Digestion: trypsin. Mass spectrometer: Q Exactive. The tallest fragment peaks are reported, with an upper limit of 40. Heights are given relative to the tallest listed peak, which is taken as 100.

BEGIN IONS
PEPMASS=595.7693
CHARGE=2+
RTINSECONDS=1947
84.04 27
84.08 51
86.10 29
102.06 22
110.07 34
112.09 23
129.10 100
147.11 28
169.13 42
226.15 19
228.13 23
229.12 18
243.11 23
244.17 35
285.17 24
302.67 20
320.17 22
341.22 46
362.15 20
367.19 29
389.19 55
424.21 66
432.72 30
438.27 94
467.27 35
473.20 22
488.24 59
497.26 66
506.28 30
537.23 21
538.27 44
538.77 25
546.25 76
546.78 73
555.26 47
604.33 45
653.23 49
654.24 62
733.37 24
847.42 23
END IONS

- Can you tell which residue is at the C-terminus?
  The residue is valine (V).

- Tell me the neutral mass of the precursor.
  Mass (neutral) 1189.524 Da, computed as (m/z − 1.00728) × 2.

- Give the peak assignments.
  - b2, 285.17
- b7 2+, 473.20
- b8 2+, 537.23
- y2-H2O, 228.13
- y2-NH3, 229.12
- b4-H3PO4, 467.27
- b5-H3PO4, 604.33
- b5-H3PO4 2+, 302.67
- b6-H3PO4, 733.37
- b6-H3PO4 2+, 367.19
- b7-H3PO4, 847.42
- b7-H3PO4 2+, 424.21
- b8-H3PO4 2+, 488.24
- precursor-H3PO4 2+, 546.78
- imm(E-H2O), 84.04
- imm(L/I), 86.10
- imm(E), 102.06
- imm(H), 110.07
- imm(R-NH3), 112.09

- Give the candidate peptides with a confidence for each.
  RQS(+79.97)LHENQV
Match probability: 99%

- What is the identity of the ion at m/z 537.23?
  The ion observed at m/z 537.23 is b8 2+. It represents the first 8 residues (RQSLHENQ), charge 2+.

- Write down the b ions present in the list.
  b2, b7 and b8.

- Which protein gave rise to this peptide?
  KIAA1671 (KIAA1671, A0A1D5RCE7, Macaca mulatta), residues 1808 to 1816; it is shared, with other genes numbering 1.